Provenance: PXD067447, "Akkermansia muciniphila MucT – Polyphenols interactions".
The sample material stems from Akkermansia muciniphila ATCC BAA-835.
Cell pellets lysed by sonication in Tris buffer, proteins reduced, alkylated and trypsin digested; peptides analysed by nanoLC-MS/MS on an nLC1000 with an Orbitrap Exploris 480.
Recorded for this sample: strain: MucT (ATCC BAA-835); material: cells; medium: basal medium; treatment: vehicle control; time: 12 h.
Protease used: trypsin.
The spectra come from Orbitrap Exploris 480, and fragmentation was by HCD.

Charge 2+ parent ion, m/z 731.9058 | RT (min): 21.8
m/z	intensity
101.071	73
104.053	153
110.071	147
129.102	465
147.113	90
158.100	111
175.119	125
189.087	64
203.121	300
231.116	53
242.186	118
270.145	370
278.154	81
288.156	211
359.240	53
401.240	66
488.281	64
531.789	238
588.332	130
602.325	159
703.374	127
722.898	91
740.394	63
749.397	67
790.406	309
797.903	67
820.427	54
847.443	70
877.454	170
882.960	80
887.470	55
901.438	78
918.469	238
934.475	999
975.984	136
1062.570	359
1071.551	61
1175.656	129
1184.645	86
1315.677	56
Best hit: STVLKGGAFAGEGIR (confidence 0.99)
Formula: C64H107N19O20 | Theoretical neutral mass: 1461.7940 Da | Mass error: +2.1 ppm | Share of listed intensity explained: 53% | Backbone bonds with an ion: 9 of 14 | Source protein: Flavodoxin-like domain-containing protein (Amuc_1804, B2UN11) | Protein positions: 146-160 | Protein's organism: Akkermansia muciniphila | Neutral mass: 1461.797 Da
Marked peaks:
101.071	73	unassigned
104.053	153	unassigned
110.071	147	unassigned
129.102	465	unassigned
147.113	90	unassigned
158.100	111	unassigned
175.119	125	y1
189.087	64	b2
203.121	300	unassigned
231.116	53	unassigned
242.186	118	int(LK)
270.145	370	b3-H2O
278.154	81	unassigned
288.156	211	b3
359.240	53	unassigned
401.240	66	b4
488.281	64	unassigned
531.789	238	y11++
588.332	130	y12++
602.325	159	y6
703.374	127	unassigned
722.898	91	parent-H2O++
740.394	63	unassigned
749.397	67	y7
790.406	309	unassigned
797.903	67	unassigned
820.427	54	y8
847.443	70	unassigned
877.454	170	y9
882.960	80	unassigned
887.470	55	unassigned
901.438	78	unassigned
918.469	238	unassigned
934.475	999	y10
975.984	136	unassigned
1062.570	359	y11
1071.551	61	unassigned
1175.656	129	y12
1184.645	86	unassigned
1315.677	56	unassigned